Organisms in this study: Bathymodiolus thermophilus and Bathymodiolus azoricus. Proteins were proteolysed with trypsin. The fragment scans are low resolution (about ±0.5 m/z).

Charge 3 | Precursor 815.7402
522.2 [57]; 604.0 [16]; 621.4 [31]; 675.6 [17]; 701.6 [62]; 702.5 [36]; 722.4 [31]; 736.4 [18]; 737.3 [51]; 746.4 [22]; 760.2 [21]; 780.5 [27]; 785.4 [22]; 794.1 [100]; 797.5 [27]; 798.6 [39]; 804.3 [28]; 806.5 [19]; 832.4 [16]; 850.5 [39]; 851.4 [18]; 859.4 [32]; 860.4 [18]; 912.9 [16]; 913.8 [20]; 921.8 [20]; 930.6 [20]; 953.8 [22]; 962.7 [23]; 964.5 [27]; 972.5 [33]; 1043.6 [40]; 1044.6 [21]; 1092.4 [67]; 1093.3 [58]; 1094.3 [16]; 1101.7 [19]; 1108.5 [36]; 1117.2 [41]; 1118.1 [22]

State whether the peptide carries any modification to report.
Yes, as follows: oxidation on M12 and oxidation on M20.

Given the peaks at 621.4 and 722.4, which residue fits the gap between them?
Here the gap is 101.0, a match for threonine (T) with its residue mass of 101.0.

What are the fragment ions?
y(4) 522.2, y(5) +V 621.4, y(6) +T 722.4, y(7) +Q 850.5, y(8) +N 964.5, y(12)++ 701.6, y(13)++ +A 737.3, y(14)++ +L 794.1, y(17)++ +AAL 921.8, y(20)++ +DFE 1117.2, b(7) 746.4, b(8) +L 859.4, b(9) +L 972.5, b(10) +A 1043.6, b(11)++ +Y 604.0, b(15)++ 798.6, b(18)++ +QTV 962.7, y(7)-H2O 832.4, y(10) or b(20)++ 1092.4, y(7) isotope 851.4, b(8) isotope 860.4, b(10) isotope 1044.6

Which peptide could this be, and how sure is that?
IVDFEAALLAYM[Oxidation]GANQTVLM[Oxidation]DK, confident

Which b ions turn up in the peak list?
b7, b8, b9, b10, b11, b15 and b18.

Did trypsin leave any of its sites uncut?
The peptide contains none.